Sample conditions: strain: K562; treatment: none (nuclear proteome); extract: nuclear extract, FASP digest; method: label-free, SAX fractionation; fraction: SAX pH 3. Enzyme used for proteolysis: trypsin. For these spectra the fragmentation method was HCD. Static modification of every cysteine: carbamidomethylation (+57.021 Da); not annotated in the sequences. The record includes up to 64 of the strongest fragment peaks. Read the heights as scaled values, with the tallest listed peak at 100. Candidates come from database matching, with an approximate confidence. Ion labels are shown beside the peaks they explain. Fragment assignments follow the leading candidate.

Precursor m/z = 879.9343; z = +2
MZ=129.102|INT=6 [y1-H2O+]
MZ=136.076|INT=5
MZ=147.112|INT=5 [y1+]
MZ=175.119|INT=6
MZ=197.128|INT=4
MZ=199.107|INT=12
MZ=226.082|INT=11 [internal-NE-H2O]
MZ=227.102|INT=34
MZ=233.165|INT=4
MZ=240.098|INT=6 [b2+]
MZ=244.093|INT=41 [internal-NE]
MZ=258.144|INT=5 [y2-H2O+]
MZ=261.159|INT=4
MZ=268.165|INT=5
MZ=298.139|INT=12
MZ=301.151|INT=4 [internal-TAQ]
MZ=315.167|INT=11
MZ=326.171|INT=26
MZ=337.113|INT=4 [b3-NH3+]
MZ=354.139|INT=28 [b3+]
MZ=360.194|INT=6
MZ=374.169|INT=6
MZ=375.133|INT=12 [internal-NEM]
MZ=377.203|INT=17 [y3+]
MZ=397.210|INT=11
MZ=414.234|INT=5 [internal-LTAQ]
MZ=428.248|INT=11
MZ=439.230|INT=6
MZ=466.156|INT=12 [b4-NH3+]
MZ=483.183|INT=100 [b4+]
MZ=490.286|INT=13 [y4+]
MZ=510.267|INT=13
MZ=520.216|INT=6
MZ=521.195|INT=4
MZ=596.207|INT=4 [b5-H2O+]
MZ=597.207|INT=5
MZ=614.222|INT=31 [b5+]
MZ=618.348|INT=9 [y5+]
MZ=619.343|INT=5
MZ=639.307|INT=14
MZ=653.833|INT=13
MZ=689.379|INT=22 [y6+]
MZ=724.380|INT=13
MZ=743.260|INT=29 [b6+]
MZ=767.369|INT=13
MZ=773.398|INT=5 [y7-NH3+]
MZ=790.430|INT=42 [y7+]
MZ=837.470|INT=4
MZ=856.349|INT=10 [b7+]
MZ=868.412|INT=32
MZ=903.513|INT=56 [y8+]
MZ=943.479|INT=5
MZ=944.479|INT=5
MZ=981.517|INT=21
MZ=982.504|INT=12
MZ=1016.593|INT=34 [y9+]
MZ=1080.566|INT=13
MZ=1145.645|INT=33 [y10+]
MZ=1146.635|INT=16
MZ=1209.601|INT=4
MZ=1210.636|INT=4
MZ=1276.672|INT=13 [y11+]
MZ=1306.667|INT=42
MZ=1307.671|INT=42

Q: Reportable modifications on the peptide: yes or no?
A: Yes, the peptide is modified: cyclisation to pyroglutamate on the N-terminus.

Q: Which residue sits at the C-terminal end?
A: Lysine [K].

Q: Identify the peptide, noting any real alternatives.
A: (pyro)-QQNEMEILTAQLTEK
Estimated confidence: confident
Could also be: none close

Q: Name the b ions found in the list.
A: b2, b3, b4, b5, b6 and b7.

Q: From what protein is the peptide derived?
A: Kinesin-like protein KIF20B (KIF20B, Q96Q89), residues 1497 to 1511.

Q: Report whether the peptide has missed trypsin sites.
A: Missed cleavages: none.